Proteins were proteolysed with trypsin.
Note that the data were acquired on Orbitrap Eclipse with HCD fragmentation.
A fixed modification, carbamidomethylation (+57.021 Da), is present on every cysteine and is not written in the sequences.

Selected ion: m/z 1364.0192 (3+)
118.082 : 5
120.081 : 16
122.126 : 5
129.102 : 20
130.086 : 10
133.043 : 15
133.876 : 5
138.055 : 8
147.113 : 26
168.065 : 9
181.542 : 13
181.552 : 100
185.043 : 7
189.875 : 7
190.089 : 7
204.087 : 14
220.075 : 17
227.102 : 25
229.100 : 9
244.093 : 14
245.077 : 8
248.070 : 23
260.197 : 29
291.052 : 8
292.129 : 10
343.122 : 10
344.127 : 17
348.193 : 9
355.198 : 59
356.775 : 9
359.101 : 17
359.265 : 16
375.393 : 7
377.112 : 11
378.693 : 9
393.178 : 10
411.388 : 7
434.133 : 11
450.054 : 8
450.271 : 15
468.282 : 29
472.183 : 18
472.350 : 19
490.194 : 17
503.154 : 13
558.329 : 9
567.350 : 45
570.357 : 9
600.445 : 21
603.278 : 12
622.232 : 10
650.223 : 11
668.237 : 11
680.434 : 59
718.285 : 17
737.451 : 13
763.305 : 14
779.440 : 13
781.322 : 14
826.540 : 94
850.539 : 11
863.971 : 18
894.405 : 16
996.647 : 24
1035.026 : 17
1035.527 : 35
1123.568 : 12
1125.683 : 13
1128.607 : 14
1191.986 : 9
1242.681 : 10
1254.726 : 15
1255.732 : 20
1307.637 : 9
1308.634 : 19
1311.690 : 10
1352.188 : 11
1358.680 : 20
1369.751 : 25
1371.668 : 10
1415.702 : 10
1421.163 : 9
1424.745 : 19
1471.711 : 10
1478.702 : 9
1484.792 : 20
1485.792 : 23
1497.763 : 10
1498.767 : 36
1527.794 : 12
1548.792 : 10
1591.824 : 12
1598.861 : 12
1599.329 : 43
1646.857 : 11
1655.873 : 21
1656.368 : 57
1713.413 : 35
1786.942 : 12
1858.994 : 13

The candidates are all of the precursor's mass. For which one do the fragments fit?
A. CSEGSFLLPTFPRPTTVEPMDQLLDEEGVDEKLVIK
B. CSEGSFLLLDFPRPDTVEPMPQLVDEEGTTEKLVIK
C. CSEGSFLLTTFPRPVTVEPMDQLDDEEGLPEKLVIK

Option: C; peptide: CSEGSFLLTTFPRPVTVEPMDQLDDEEGLPEKLVIK. b and y ions matched: 11 for A, 12 for B and 19 for C.

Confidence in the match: confident
Annotated peaks: 120.081: imm. F, 129.102: y1-H2O, 130.086: y1-NH3, 133.043: a1, 147.113: y1, 220.075: a2, 248.070: b2, 260.197: y2, 292.129: int GSF, 344.127: int PMD, 348.193: int SFL, 355.198: int PEK, 359.101: b3-H2O, 359.265: y3, 377.112: b3, 434.133: b4, 468.282: int LPEK, 472.183: int PMDQ, 472.350: y4, 503.154: b5-H2O, 567.350: int PEKLV, 600.445: y5, 650.223: b6-H2O, 668.237: b6, 680.434: int PEKLVI, 763.305: b7-H2O, 781.322: b7, 826.540: y7, 894.405: b8, 996.647: y9, 1035.026: y18^2, 1035.527: y18^2 M+1, 1125.683: y10, 1254.726: y11, 1255.732: y11 M+1, 1369.751: y12, 1478.702: b13-H2O, 1484.792: y13, 1485.792: y13 M+1, 1497.763: y26^2, 1646.857: y29-NH3^2